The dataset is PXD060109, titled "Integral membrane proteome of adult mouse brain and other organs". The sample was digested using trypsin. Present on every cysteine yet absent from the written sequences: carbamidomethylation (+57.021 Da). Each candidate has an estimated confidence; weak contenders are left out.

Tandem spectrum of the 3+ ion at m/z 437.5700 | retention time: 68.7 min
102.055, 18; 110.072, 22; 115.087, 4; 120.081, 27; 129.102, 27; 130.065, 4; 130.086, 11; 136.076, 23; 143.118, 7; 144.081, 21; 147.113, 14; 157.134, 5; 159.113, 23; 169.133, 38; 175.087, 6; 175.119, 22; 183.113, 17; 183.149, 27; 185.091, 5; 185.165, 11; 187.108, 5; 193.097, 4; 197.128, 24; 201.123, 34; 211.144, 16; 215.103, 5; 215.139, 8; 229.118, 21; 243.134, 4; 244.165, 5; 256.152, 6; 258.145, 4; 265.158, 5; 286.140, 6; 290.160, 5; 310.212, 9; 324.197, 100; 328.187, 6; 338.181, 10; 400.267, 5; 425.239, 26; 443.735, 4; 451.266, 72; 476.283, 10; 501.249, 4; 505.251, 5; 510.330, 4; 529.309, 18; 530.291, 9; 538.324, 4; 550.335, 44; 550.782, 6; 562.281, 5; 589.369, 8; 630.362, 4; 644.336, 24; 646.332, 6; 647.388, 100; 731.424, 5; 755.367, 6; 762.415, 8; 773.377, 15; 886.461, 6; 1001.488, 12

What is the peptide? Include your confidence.
PLVDIEDERPK
Est. probability: 99%

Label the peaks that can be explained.
102.055 is Imm-E | 129.102 is y1-H2O | 130.086 is y1-NH3 | 147.113 is y1 | 183.149 is a2 | 211.144 is b2 | 244.165 is y2 | 256.152 is y4-H2O²⁺ | 265.158 is y4²⁺ | 310.212 is b3 | 328.187 is internal LVD | 400.267 is y3 | 425.239 is b4 | 443.735 is y7²⁺ | 501.249 is y8²⁺ | 510.330 is a5 | 529.309 is y4 | 538.324 is b5 | 550.782 is y9²⁺ | 644.336 is y5 | 755.367 is y6-H2O | 773.377 is y6 | 886.461 is y7 | 1001.488 is y8

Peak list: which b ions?
b2, b3, b4 and b5.

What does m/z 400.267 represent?
mz=400.267; ion=y3; description=the last 3 residues (RPK), charge 1+

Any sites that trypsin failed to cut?
The peptide contains none.

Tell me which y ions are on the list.
y1, y2, y3, y4, y5, y6, y7, y8 and y9.